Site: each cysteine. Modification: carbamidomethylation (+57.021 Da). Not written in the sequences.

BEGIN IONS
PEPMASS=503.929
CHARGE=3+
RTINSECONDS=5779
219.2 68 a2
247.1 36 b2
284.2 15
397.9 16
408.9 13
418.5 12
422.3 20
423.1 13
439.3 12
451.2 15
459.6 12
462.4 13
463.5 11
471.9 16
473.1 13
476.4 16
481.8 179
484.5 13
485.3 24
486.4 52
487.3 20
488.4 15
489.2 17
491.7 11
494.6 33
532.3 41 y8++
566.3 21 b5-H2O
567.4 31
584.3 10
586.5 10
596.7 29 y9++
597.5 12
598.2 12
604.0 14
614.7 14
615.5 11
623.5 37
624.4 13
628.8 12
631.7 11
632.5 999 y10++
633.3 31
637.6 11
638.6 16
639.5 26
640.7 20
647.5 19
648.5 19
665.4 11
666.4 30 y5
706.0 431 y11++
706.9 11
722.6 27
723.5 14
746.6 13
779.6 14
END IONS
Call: VFAEHFLNLYEK (confidence 99%)
Formula: C73H104N16O19
Monoisotopic mass: 1508.7664 Da
Explained intensity: 63%
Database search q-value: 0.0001
From protein: Nucleotide pyrophosphohydrolase (NWMN_0468, A0A0H3KEJ2)
Observed mass: 1508.765 Da

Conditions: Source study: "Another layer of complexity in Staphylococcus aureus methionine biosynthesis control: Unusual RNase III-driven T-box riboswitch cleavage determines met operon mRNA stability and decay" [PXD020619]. Species sampled: Staphylococcus aureus subsp. aureus str. Newman. Cleaved with trypsin. MS2 fragmentation method: CID. The fragment scans are low resolution (about ±0.5 m/z).